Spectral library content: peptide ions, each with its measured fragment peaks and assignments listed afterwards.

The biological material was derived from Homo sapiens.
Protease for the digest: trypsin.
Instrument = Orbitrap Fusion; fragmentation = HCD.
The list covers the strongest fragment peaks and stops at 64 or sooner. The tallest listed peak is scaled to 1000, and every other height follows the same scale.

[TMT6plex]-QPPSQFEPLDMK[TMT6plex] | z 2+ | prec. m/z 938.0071
x:173.149; y:104
x:175.156; y:98
x:186.153; y:47
x:188.159; y:61
x:195.113; y:29; assignment:internal PP
x:216.098; y:35; assignment:internal SQ
x:226.270; y:152
x:229.166; y:29
x:230.170; y:1000; assignment:cleaved tag
x:247.196; y:129
x:248.181; y:41
x:282.146; y:60; assignment:internal PPS
x:295.140; y:44; assignment:internal PSQ-H2O
x:313.148; y:81; assignment:internal PSQ
x:326.171; y:39; assignment:internal PLD
x:330.233; y:569; assignment:a1
x:345.197; y:34
x:357.226; y:45
x:358.228; y:862; assignment:b1
x:363.165; y:30; assignment:internal SQF
x:376.275; y:276; assignment:y1
x:382.209; y:46
x:410.202; y:130; assignment:internal PPSQ
x:455.280; y:84; assignment:b2
x:460.220; y:36; assignment:internal PSQF
x:507.315; y:637; assignment:y2
x:529.275; y:112
x:557.269; y:104; assignment:internal PPSQF
x:589.259; y:48; assignment:internal PSQFE
x:622.342; y:176; assignment:y3
x:658.319; y:111
x:675.346; y:29
x:686.313; y:275; assignment:internal PPSQFE
x:735.429; y:39; assignment:y4
x:750.392; y:32; assignment:b5-NH3
x:759.396; y:452; assignment:y11(2+)
x:767.429; y:60; assignment:b5
x:774.390; y:37
x:831.472; y:40
x:832.479; y:759; assignment:y5
x:896.445; y:40
x:914.467; y:42
x:929.501; y:29; assignment:p-NH3(2+)
x:943.509; y:49; assignment:y6-H2O
x:961.523; y:145; assignment:y6
x:1011.477; y:186
x:1012.497; y:70
x:1015.535; y:29; assignment:a7
x:1043.535; y:89; assignment:b7
x:1108.588; y:169; assignment:y7
x:1142.526; y:34
x:1160.524; y:29
x:1219.622; y:30; assignment:y8-NH3
x:1236.631; y:37
x:1323.692; y:77
x:1324.676; y:36
x:1360.641; y:59
x:1362.654; y:58
x:1368.693; y:52; assignment:b10
x:1420.734; y:114; assignment:y10
x:1499.767; y:49
x:1517.784; y:338; assignment:y11
x:1717.863; y:35
x:1718.890; y:29
Probability: 0.99

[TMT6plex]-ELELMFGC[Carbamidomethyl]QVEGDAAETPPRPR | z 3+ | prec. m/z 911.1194
x:120.080; y:613; assignment:Imm-F
x:133.043; y:347; assignment:Imm-C(cam)
x:136.075; y:135
x:175.119; y:163; assignment:y1
x:178.064; y:84
x:201.123; y:87
x:218.059; y:107; assignment:internal GC[Carbamidomethyl]
x:226.271; y:127
x:230.170; y:325; assignment:cleaved tag
x:248.180; y:291
x:272.171; y:212; assignment:y2
x:289.096; y:106; assignment:internal C[Carbamidomethyl]Q
x:311.692; y:368; assignment:y5(2+)
x:331.217; y:113; assignment:a1
x:340.202; y:87
x:346.118; y:79; assignment:internal GC[Carbamidomethyl]Q
x:359.212; y:277; assignment:b1
x:362.216; y:222; assignment:y6(2+)
x:365.126; y:73; assignment:internal FGC[Carbamidomethyl]
x:472.295; y:128; assignment:b2
x:497.774; y:519; assignment:y9(2+)
x:508.299; y:70; assignment:y4-NH3
x:525.335; y:66
x:559.293; y:142
x:580.358; y:67
x:583.797; y:115; assignment:y11(2+)
x:601.338; y:543; assignment:b3
x:605.351; y:282; assignment:y5-NH3
x:622.377; y:293; assignment:y5
x:646.326; y:97
x:686.425; y:70; assignment:a4
x:706.400; y:116; assignment:y6-NH3
x:714.422; y:798; assignment:b4
x:723.427; y:152; assignment:y6
x:801.435; y:81
x:817.466; y:79; assignment:a5
x:835.443; y:74; assignment:y7-NH3
x:845.463; y:1000; assignment:b5
x:896.442; y:68
x:906.467; y:69
x:914.521; y:110
x:921.381; y:172
x:964.538; y:77; assignment:a6
x:977.513; y:145; assignment:y9-NH3
x:990.395; y:71
x:992.533; y:348; assignment:b6
x:994.539; y:235; assignment:y9
x:1010.492; y:64
x:1049.552; y:353; assignment:b7
x:1077.597; y:71
x:1078.583; y:74
x:1081.409; y:120
x:1118.580; y:85
x:1149.568; y:144; assignment:y11-NH3
x:1166.583; y:155; assignment:y11
x:1181.586; y:91; assignment:a8
x:1194.490; y:78
x:1209.585; y:181; assignment:b8
x:1235.596; y:89
x:1278.607; y:189; assignment:y12-NH3
x:1287.619; y:117
x:1289.591; y:105
x:1295.630; y:127; assignment:y12
x:1337.639; y:129; assignment:b9
Probability: 0.99

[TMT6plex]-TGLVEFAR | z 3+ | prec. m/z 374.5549
x:120.080; y:168; assignment:Imm-F
x:136.075; y:1000
x:157.125; y:14
x:158.092; y:42; assignment:y1-NH3
x:173.148; y:19
x:175.119; y:98; assignment:y1
x:175.156; y:19
x:186.125; y:11
x:188.159; y:18
x:188.640; y:22
x:201.122; y:11
x:207.113; y:35
x:209.092; y:11
x:214.675; y:20
x:226.271; y:116
x:229.129; y:34; assignment:y2-NH3
x:229.166; y:23
x:230.170; y:281; assignment:cleaved tag
x:231.113; y:23
x:246.156; y:32; assignment:y2
x:248.180; y:13
x:249.122; y:11
x:301.208; y:28
x:303.222; y:11; assignment:a1
x:315.259; y:139
x:317.202; y:19
x:331.218; y:23; assignment:b1
x:342.257; y:28
x:343.253; y:586
x:345.198; y:73
x:346.227; y:10
x:358.240; y:11
x:388.238; y:143; assignment:b2
x:393.223; y:59; assignment:y3
x:398.257; y:10
x:405.228; y:15
x:428.343; y:104
x:432.292; y:24
x:433.296; y:673
x:455.343; y:41
x:456.337; y:763
x:464.266; y:44
x:469.298; y:32
x:473.325; y:100; assignment:a3
x:492.262; y:66
x:501.322; y:161; assignment:b3
x:504.256; y:20; assignment:y4-H2O
x:504.334; y:280
x:516.262; y:18
x:522.265; y:72; assignment:y4
x:533.284; y:18
x:591.411; y:68
x:600.388; y:14; assignment:b4
x:618.393; y:13
x:619.400; y:244
x:667.395; y:15
x:870.019; y:11
Probability: 0.99